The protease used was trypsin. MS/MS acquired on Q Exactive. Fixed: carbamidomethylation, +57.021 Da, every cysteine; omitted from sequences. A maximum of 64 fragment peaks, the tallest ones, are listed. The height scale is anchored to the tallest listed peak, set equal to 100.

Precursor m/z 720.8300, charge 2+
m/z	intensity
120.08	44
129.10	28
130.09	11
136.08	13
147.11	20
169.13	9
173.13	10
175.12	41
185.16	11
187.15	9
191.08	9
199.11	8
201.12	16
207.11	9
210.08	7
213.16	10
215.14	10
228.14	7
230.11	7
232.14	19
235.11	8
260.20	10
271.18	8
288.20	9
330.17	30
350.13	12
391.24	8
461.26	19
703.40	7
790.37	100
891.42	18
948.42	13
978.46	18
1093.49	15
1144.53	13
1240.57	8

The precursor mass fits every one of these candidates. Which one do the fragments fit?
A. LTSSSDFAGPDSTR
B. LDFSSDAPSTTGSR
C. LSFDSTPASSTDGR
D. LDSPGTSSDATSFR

Answer C: LSFDSTPASSTDGR. In terms of matched b and y ions, the counts are 2 for A, 3 for B, 8 for C and 1 for D.

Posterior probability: 99%
Fragment annotation: 790.37 is y8+ | 120.08 is imm F | 175.12 is y1+ | 232.14 is y2+ | 891.42 is y9+ | 978.46 is y10+ | 201.12 is b2+ | 1093.49 is y11+ | 350.13 is SFD internal | 173.13 is a2+ | 207.11 is SF-CO internal | 1240.57 is y12+ | 199.11 is TP internal | 235.11 is SF internal